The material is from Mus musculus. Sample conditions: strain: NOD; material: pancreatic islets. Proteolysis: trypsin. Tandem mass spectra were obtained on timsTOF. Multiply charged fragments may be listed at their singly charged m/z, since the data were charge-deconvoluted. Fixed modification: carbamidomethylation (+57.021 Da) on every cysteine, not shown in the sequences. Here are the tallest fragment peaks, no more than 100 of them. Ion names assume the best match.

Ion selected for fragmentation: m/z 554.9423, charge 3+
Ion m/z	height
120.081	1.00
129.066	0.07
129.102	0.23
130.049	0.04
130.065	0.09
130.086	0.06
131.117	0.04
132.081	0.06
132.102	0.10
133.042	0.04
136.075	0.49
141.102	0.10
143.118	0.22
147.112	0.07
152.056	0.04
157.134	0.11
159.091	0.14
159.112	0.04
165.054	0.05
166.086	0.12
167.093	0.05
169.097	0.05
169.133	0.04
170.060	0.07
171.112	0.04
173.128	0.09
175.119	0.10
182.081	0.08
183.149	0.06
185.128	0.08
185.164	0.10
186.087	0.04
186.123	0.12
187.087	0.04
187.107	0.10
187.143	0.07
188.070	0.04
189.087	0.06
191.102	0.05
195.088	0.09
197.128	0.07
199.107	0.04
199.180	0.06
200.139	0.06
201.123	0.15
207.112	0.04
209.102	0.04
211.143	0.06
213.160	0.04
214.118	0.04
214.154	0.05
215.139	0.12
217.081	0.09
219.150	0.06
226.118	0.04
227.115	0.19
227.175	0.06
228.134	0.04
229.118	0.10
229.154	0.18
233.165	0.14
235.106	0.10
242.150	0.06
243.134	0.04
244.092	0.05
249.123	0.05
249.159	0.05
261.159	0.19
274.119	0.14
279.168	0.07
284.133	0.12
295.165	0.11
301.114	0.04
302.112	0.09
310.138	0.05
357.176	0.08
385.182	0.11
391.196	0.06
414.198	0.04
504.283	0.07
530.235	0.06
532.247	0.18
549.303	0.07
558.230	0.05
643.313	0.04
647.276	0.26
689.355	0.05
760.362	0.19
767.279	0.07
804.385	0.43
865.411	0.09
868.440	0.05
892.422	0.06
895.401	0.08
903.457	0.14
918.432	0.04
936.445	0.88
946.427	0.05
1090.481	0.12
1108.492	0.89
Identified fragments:
m/z 120.081: immonium F
m/z 209.102: y2-18
m/z 227.115: y2
m/z 284.133: y3
m/z 301.114: int GQD
m/z 385.182: y4
m/z 391.196: b3
m/z 414.198: int DLGQ
m/z 504.283: b4
m/z 532.247: y5
m/z 647.276: y6
m/z 689.355: b6
m/z 760.362: y7
m/z 804.385: b7
m/z 903.457: b8
Leading candidate: KFDLGQDVIDFTGHA
Certainty: secure
Competing matches: none close
PTMs: none | Calculated monoisotopic mass: 1661.8049 Da | Precursor mass error: +0.1 ppm | Explained intensity: 25% | Bonds covered: 10 of 14 | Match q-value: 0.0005 | Protein's organism: Mus musculus | Peptide ends: one end was not made by the enzyme | Residues whose order the peaks leave open: K1-D3, G5-Q6, H14-A15